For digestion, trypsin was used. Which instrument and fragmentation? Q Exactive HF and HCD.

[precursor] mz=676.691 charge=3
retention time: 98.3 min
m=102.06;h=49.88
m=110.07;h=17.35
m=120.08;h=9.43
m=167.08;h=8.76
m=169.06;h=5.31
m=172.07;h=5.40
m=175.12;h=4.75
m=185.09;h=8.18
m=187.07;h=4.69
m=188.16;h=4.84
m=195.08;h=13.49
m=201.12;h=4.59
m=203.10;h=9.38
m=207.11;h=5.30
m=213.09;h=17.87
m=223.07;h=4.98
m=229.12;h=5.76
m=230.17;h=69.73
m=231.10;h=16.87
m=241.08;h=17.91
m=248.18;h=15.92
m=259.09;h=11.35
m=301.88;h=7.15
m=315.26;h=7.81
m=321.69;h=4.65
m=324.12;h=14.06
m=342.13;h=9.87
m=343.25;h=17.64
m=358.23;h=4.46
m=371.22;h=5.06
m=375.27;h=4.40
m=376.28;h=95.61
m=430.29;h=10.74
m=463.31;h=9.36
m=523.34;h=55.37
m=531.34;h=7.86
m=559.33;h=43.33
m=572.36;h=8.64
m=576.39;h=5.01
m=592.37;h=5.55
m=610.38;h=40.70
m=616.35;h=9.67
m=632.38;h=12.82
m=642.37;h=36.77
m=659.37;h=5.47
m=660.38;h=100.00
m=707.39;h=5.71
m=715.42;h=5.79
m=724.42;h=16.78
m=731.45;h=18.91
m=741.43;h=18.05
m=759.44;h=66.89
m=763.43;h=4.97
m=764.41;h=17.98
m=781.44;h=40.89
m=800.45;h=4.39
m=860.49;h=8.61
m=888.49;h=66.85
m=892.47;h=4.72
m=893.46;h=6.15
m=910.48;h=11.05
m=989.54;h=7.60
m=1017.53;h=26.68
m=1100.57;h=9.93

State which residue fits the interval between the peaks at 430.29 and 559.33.
The spacing comes out at 129.04. That corresponds to glutamate (E), residue mass 129.04.

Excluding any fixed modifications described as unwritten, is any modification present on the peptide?
Yes, record a TMT 6/10/11-plex tag on the N-terminus and a TMT 6/10/11-plex tag on K14.

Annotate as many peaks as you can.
{"y1 +K[TMT6plex]": 376.28, "y2 +F": 523.34, "y3 +S": 610.38, "y4 +N": 724.42, "y5 +G": 781.44, "y6 +E": 910.48, "b1 +[TMT6plex]-L": 343.25, "b2 +S": 430.29, "b3 +E": 559.33, "b4 +T": 660.38, "b5 +V": 759.44, "b6 +E": 888.49, "b7 +E": 1017.53, "y3-H2O": 592.37, "y4-NH3": 707.39, "y5-H2O": 763.43, "y5-NH3": 764.41, "y6-H2O": 892.47, "y6-NH3": 893.46, "b4-H2O": 642.37, "b5-H2O": 741.43, "b8-H2O": 1100.57, "a1": 315.26, "a3": 531.34, "a4": 632.38, "a5": 731.45, "a6": 860.49, "a7": 989.54, "EG-H2O internal": 169.06, "GN internal": 172.07, "EG internal": 187.07, "TV internal": 201.12, "ET-CO internal": 203.10, "ET-H2O internal": 213.09, "VE internal": 229.12, "ET internal": 231.10, "EE-H2O internal": 241.08, "EE internal": 259.09, "immonium E": 102.06, "immonium F": 120.08, "tag ion": 230.17}

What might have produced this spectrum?
[TMT6plex]-LSETVEETEGNSFK[TMT6plex]
Reliability: 99%

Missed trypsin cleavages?
None present.

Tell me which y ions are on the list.
y1, y2, y3, y4, y5 and y6.